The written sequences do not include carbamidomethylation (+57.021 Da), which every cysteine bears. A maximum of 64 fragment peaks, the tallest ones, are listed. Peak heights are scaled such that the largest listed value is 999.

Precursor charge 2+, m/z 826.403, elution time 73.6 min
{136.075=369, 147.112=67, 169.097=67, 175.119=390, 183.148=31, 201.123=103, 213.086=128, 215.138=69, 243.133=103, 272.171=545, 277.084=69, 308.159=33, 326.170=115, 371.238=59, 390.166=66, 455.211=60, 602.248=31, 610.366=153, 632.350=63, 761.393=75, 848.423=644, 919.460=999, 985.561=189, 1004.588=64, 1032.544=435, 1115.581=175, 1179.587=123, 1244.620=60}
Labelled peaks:
mz,ion
175.119,y1 +R
272.171,y2 +P
371.238,y3 +V
632.350,y5 +NF
761.393,y6 +E
848.423,y7 +S
919.460,y8 +A
1032.544,y9 +I
1179.587,y10 +M(ox)
1115.581,y10-64
1244.620,y11-64
213.086,b2-18
326.170,b3-18
455.211,b4-18
602.248,b5-18
215.138,int. TL
243.133,int. LE
277.084,int. EM(ox)
390.166,int. LEM(ox)
Suggested sequence: ETLEM(ox)IASENFVPR (99%)
Elemental formula: C71H114N18O25S; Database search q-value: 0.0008; Measured neutral mass: 1650.791 Da; Order taken from the database: E1-E4, N10-F11

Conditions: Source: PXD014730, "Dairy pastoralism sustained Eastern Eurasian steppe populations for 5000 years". Ancient dental calculus from individuals at archaeological sites in the Eastern Eurasian steppe was analysed by shotgun proteomics to detect dietary milk proteins. The aim was to date the onset of ruminant and horse dairying across about 5000 years. Sample conditions: organism: Homo sapiens (ancient); material: dental calculus; extract: demineralized, SP3 protein extraction. Digested with trypsin. Spectrometer: Q Exactive.